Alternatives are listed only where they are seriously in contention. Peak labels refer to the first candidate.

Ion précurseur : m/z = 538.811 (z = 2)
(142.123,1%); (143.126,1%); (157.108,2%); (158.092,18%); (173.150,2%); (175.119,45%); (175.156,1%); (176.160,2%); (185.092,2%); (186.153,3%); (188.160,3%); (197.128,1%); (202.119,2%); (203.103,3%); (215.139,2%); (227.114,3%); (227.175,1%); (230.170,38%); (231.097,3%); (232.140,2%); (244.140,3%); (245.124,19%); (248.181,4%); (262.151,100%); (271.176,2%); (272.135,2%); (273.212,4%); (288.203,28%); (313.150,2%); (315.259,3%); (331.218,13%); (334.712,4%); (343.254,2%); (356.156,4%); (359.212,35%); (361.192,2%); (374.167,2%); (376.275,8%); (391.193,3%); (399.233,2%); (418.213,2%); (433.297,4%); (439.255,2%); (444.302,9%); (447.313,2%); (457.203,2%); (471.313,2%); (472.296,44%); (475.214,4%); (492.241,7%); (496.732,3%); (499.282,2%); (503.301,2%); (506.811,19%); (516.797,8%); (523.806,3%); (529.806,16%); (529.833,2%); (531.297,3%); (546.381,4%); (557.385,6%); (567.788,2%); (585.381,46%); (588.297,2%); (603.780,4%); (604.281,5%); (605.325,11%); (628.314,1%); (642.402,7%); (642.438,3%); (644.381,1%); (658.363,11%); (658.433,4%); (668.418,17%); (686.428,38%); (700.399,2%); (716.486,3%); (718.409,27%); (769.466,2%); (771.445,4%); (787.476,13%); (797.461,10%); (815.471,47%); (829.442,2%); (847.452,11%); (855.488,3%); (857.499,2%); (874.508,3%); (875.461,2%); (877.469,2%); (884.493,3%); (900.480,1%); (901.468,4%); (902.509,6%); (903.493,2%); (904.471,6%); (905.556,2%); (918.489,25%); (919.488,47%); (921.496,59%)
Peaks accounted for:
m/z 262.151: y2
m/z 815.471: b5
m/z 585.381: b3
m/z 175.119: y1
m/z 472.296: b2
m/z 686.428: b4
m/z 230.170: whole tag
m/z 359.212: b1
m/z 718.409: y6
m/z 245.124: y2-NH3
m/z 158.092: y1-NH3
m/z 668.418: b4-H2O
m/z 529.806: parent-H2O(2+)
m/z 787.476: a5
m/z 331.218: a1
m/z 605.325: y5
m/z 797.461: b5-H2O
m/z 444.302: a2
m/z 492.241: y4
m/z 902.509: b6
m/z 557.385: a3
m/z 475.214: y4-NH3
m/z 658.433: a4
m/z 203.103: int(TE-CO)
m/z 391.193: y3
m/z 244.140: y2-H2O
m/z 874.508: a6
m/z 231.097: int(TE)
m/z 884.493: b6-H2O
m/z 157.108: y1-H2O
m/z 374.167: y3-NH3
m/z 215.139: int(LT)
m/z 700.399: y6-H2O
m/z 588.297: y5-NH3
m/z 227.175: int(LL)
m/z 197.128: int(LT-H2O)
Best match: [TMT6plex]-ELLTESR
Assignment confidence: high, 99%
Chemical formula: C43[13C]4H82N11[15N]O16
Intensity explained: 63%
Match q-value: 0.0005
Order not fixed by the main ion series: none

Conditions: The sample under study is from Drosophila melanogaster. Conditions of this sample: run type: fraction series; strain: w1118; material: thorax (skeletal muscle), male; mixed conditions: age 1 week and 8 weeks; fraction: 10. Enzyme used for proteolysis: trypsin. MS2 spectra: HCD, acquired on Orbitrap Fusion.